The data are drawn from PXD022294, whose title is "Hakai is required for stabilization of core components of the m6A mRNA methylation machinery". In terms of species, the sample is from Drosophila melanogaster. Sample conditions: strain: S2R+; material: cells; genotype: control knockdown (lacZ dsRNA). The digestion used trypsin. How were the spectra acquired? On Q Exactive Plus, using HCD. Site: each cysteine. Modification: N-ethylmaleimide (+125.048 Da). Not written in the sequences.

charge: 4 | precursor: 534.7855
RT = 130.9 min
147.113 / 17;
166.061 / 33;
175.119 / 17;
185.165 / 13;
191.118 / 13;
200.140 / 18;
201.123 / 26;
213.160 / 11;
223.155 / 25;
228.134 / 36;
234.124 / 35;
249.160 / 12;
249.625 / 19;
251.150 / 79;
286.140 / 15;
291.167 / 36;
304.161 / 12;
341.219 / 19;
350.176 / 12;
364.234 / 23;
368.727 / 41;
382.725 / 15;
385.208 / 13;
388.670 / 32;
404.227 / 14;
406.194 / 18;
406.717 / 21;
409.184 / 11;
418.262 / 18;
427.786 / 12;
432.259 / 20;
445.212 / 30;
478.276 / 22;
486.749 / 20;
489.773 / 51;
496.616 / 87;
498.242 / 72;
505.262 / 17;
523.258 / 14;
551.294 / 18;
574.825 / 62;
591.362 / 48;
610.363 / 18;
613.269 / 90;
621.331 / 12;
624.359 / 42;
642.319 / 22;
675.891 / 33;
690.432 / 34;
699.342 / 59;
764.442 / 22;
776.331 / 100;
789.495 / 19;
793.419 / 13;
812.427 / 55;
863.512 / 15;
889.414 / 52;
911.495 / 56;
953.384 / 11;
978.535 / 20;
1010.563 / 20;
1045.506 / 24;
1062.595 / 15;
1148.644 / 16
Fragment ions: 175.119: y1 +R | 304.161: y2 +E | 498.242: y4 +GH | 249.625: y4^2 | 613.269: y5 +D | 776.331: y6 +Y | 388.670: y6^2 | 889.414: y7 +L | 445.212: y7^2 | 1045.506: y9 +GV | 523.258: y9^2 | 764.442: b7 | 382.725: b7^2 | 863.512: b8 +V | 432.259: b8^2 | 978.535: b9 +D | 489.773: b9^2 | 1148.644: b11 +IG | 574.825: b11^2 | 624.359: b12^2 +V | 286.140: int. DIG | 385.208: int. VDIG
Potential peptides:
1. GKDRPPLVDIGVLYDGHER | 0.99
PTMs: none
Molecular formula: C94H150N28O29
Theoretical neutral mass: 2135.1124 Da
Mass error: +0.3 ppm
Explained intensity: 40%
Bond coverage: 11 of 18
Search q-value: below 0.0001
Protein: DENN domain-containing protein Crag (Crag, Q9W3D3)
Location: 91-109
Organism: Drosophila melanogaster
Observed mass: 2135.113 Da